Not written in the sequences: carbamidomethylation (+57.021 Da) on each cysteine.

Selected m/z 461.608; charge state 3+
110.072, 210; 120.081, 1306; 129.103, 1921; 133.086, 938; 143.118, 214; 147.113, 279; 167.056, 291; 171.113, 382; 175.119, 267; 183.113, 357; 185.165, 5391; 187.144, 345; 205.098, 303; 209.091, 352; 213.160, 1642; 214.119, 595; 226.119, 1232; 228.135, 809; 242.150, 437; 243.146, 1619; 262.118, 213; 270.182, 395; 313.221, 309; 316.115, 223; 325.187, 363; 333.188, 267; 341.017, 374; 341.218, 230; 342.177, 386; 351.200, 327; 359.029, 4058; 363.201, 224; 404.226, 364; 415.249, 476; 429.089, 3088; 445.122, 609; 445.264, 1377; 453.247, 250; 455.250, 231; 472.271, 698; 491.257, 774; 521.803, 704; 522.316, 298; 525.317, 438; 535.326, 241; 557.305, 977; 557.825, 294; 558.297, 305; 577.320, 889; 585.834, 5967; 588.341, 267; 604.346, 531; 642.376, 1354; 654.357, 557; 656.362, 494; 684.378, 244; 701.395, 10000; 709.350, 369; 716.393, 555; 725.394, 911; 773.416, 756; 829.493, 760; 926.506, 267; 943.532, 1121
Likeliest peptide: VLGAVNKPLSATGR
Reliability: confident
Modified residues: none; Elemental formula: C60H107N19O18; Calculated mass: 1381.8041 Da; From protein: Sister chromatid cohesion protein PDS5 homolog A (PDS5A, Q29RF7); Precursor neutral mass: 1381.802 Da; Residues whose order the peaks leave open: T12-G13
Interpreted peaks: 143.12 -> internal-LG-CO, 171.11 -> internal-LG, 175.12 -> y1, 185.17 -> a2, 213.16 -> b2, 214.12 -> internal-VN, 228.14 -> internal-GAV, 242.15 -> internal-LGA, 243.15 -> internal-NK, 270.18 -> b3, 313.22 -> a4, 333.19 -> y3, 341.22 -> b4, 342.18 -> internal-GAVN, 351.20 -> y7++, 404.23 -> y4, 415.25 -> y8++, 472.27 -> y9++, 491.26 -> y5, 521.80 -> y10++, 577.32 -> y12-NH3++, 585.83 -> y12++, 604.35 -> y6, 642.38 -> y13++, 701.40 -> y7, 829.49 -> y8, 926.51 -> y9-NH3, 943.53 -> y9

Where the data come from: The sample was prepared from Homo sapiens. Which fragmentation method? HCD.